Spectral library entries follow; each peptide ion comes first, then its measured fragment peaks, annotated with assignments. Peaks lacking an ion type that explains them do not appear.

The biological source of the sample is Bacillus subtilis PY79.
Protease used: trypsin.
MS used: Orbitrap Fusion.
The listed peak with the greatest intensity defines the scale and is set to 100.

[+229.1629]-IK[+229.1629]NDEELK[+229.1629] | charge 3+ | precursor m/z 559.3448
230.171 74 whole tag
315.261 10 a1+
343.256 12 b1+
376.277 29 y1+
489.362 27 y2+
529.819 6 b5++
618.405 8 y3+
650.883 4 b7++
700.514 5 b2+
729.438 6 y4-H2O+
747.449 17 y4+
862.475 5 y5+
929.586 51 b4+
959.495 3 y6-NH3+
976.518 8 y6+
1187.669 28 b6+
1333.777 15 y7+
1676.026 100 precursor+
Probability correct: 99%

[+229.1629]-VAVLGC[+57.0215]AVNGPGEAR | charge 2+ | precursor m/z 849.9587
175.119 12 y1+
230.171 81 whole tag
246.156 18 y2+
284.125 5 int PGE
301.244 16 a1+
329.239 20 b1+
341.146 3 int GPGE
355.162 3 int PGEA
372.282 3 a2+
400.277 32 b2+
471.351 5 a3+
499.346 25 b3+
512.248 4 y5-NH3+
529.274 4 y5+
568.285 4 y6-H2O+
569.269 8 y6-NH3+
586.296 100 y6+
612.430 10 b4+
669.453 6 b5+
801.488 4 a6+
829.483 8 b6+
872.523 3 a7+
900.518 8 b7+
999.589 3 b8+
Probability correct: 99%